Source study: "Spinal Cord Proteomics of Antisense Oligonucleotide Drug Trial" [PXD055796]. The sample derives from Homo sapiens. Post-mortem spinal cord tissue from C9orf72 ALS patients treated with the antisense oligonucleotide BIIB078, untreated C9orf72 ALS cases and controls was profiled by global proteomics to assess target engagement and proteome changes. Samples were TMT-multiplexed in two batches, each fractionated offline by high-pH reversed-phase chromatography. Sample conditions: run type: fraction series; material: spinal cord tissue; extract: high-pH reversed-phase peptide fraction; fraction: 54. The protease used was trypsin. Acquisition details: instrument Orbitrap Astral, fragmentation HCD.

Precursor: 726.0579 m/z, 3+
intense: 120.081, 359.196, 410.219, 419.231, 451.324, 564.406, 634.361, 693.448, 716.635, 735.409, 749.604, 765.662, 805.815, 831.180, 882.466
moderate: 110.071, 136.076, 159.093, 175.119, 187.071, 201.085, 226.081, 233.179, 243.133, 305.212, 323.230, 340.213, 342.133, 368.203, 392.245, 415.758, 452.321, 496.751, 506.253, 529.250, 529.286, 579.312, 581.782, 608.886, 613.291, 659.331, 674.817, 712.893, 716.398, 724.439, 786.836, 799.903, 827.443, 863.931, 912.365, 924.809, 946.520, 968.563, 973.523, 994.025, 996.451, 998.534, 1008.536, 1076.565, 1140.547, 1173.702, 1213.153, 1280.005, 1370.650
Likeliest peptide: (tmtpro)-SQNTFEETELELK(tmtpro) [high]
Modifications: a TMTpro tag on the N-terminus and a TMTpro tag on K13 | Monoisotopic mass: 2175.1556 Da | Mass error: -1.7 ppm | Bonds covered: 8 of 12 | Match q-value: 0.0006 | Protein: WD repeat-containing protein 44 (WDR44, Q5JSH3) | Protein positions: 126-138 | Order taken from the database: Q2-T4, T8-E9
Peak labels:
ion	m/z
imm. F	120.081
b1	392.245
y1	451.324
y2	564.406
y3	693.448
b4	735.409
b5	882.466
b7	1140.547
b9	1370.650